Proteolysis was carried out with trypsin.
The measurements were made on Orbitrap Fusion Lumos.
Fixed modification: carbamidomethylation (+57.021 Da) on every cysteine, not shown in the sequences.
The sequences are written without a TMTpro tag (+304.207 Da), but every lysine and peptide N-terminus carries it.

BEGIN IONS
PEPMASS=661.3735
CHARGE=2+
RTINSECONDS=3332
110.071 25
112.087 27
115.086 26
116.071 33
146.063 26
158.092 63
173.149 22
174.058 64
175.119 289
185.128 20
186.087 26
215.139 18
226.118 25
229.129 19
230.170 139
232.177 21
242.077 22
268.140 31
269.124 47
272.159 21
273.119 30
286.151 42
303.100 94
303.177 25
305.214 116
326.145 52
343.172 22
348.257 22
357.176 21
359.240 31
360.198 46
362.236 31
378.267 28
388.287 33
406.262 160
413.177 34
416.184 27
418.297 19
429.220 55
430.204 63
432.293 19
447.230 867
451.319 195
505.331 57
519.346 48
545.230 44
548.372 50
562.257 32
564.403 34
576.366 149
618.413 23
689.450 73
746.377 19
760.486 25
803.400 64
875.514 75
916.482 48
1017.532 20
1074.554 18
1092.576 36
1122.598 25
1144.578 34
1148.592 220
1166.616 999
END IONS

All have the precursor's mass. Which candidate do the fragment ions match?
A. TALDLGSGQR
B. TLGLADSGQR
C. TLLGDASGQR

B fits best. b and y ions matched to peaks: 7 for A, 14 for B and 10 for C.

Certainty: 99%
Ions assigned: 112.087 [immonium R-NH3]; 158.092 [y1-NH3]; 175.119 [y1]; 185.128 [internal-LA]; 186.087 [internal-GQ]; 273.119 [y5-NH3^2]; 286.151 [y2-NH3]; 303.177 [y2]; 305.214 [cleaved tag]; 343.172 [y3-NH3]; 357.176 [internal-GLAD]; 360.198 [y3]; 378.267 [a1]; 406.262 [b1]; 429.220 [y4-H2O]; 430.204 [y4-NH3]; 447.230 [y4]; 519.346 [b2]; 545.230 [y5-NH3]; 548.372 [a3]; 562.257 [y5]; 576.366 [b3]; 689.450 [b4]; 746.377 [y7]; 760.486 [b5]; 803.400 [y8]; 875.514 [b6]; 916.482 [y9]